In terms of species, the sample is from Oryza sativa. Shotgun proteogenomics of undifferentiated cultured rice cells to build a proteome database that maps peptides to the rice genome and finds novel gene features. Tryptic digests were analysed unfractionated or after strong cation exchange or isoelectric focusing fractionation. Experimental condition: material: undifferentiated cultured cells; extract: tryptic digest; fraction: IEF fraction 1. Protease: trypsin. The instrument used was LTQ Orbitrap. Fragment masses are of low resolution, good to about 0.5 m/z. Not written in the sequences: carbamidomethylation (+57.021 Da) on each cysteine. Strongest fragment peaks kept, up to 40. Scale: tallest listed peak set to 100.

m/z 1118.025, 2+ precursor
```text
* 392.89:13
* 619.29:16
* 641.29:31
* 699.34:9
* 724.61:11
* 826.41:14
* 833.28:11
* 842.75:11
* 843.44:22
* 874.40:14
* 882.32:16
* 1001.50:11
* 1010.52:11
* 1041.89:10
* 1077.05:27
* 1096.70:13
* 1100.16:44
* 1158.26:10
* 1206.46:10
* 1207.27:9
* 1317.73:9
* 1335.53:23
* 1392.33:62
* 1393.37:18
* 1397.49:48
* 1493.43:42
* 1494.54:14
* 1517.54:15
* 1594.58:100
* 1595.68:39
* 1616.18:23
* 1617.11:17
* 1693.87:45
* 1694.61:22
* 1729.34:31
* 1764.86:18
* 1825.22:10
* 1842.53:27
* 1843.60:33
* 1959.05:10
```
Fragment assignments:
* 392.89 = y_3
* 619.29 = y_5
* 833.28 = y_7
* 1206.46 = y_10
* 1335.53 = y_11
* 1392.33 = y_12
* 1493.43 = y_13
* 1594.58 = y_14
* 1693.87 = y_15
* 1764.86 = y_16
* 641.29 = b_6
* 843.44 = b_8
* 1158.26 = b_11
* 1517.54 = b_14
* 882.32 = b_9-H2O
* 1001.50 = a_10
* 1207.27 = y_10 isotope
* 1393.37 = y_12 isotope
* 1494.54 = y_13 isotope
* 1595.68 = y_14 isotope
Best candidate: LEEVAVTTGEEDEDVLLDMK
Confidence in the match: secure
Modifications: none
Molecular formula: C94H155N21O39S
Bond coverage: 12 of 19